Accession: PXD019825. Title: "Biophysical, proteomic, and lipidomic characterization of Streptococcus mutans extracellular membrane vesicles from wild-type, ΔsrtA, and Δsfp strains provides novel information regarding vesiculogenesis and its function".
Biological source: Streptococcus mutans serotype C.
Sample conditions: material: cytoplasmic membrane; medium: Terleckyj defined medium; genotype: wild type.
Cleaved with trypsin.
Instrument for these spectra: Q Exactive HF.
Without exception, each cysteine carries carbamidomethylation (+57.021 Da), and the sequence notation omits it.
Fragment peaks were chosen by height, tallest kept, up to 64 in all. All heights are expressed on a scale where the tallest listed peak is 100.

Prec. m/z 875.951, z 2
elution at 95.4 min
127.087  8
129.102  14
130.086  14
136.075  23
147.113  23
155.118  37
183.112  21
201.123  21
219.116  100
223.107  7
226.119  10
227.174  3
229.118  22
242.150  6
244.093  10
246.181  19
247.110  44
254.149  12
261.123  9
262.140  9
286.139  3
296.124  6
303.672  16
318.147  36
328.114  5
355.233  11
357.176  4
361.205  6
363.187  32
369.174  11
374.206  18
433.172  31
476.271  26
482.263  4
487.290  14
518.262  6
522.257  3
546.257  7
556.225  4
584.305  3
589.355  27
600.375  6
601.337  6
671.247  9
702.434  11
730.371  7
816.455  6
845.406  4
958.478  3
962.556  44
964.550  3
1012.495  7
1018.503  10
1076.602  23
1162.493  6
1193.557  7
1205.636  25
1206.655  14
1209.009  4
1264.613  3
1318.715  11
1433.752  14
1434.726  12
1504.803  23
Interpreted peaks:
- 147.113: y(1) +K
- 262.140: y(2) +D
- 363.187: y(3) +T
- 476.271: y(4) +I
- 589.355: y(5) +L
- 702.434: y(6) +L
- 962.556: y(8) +PY
- 1076.602: y(9) +N
- 1205.636: y(10) +E
- 1318.715: y(11) +L
- 1433.752: y(12) +D
- 1504.803: y(13) +A
- 247.110: b(2) +M(ox)V
- 318.147: b(3) +A
- 433.172: b(4) +D
- 546.257: b(5) +L
- 129.102: y(1)-18
- 130.086: y(1)-17
- 183.112: b(2)-64
- 254.149: b(3)-64
- 369.174: b(4)-64
- 482.263: b(5)-64
- 219.116: a(2)
- 518.262: a(5)
- 201.123: int(DL-28)
- 227.174: int(LL)
- 229.118: int(DL)
- 244.093: int(EN)
- 261.123: int(PY)
- 286.139: int(VAD)
- 357.176: int(LEN)
- 374.206: int(PYL)
- 487.290: int(PYLL)
- 600.375: int(PYLLI)
- 136.075: imm Y
Peptide: M(ox)VADLENPYLLITDK
Certainty: 0.99
Other contenders: none close
Intensity explained: 74%
Bonds covered: 12 of 14
From protein: Chaperonin GroEL (groEL, Q8CWW6)
Position in protein: 209-223
Observed mass: 1749.887 Da